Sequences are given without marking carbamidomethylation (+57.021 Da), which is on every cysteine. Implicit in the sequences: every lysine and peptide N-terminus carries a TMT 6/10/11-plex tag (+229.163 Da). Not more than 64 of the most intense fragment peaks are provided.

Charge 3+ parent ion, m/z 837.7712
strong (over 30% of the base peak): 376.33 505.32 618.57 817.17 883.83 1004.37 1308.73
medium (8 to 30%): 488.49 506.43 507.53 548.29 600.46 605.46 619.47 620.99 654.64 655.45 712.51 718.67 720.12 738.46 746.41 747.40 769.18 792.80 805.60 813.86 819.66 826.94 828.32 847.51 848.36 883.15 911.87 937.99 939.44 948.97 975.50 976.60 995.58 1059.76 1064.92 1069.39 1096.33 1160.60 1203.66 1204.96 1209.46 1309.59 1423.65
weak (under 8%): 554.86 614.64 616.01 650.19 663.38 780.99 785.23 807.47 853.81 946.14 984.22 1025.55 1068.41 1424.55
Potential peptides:
#1 GPETS[Phospho]SLDLVDIQTQLEK, 45%
#2 GPETSS[Phospho]LDLVDIQTQLEK, 40%
#3 GPET[Phospho]SSLDLVDIQTQLEK, 15%
The site of the modification is ambiguous.
Protein match: PEX5-related protein (Pex5l, D3YYH0) | Location: 124-141 | Taxon: Mus musculus
Marked peaks under the best match: y1 = 376.33, y2 = 505.32, y2 13C = 506.43, y3-H2O = 600.46, b9²⁺ = 605.46, y3 = 618.57, y3 13C = 619.47, b11-H3PO4²⁺ = 663.38, b11²⁺ = 712.51, b12-H3PO4²⁺ = 720.12, y4 = 746.41, y4 13C = 747.40, b12²⁺ = 769.18, y5 = 847.51, b14²⁺ = 883.83, y6 = 975.50, b16²⁺ = 1004.37, b17-H2O²⁺ = 1059.76, y16²⁺ = 1064.92, b8 = 1096.33, y8 = 1203.66, b9 = 1209.46, b10 = 1308.73, b10 13C = 1309.59, b11 = 1423.65, b11 13C = 1424.55

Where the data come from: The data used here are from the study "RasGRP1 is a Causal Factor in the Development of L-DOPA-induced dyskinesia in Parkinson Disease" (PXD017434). The sample material stems from Mus musculus. The sample: material: striatum; treatment: L-DOPA; extract: phosphopeptide enrichment (Fe-NTA). Digestion: trypsin. The peptide ions were fragmented by CID; the mass spectrometer was Orbitrap Fusion. Fragments were measured at unit resolution, so match them within 0.5 m/z.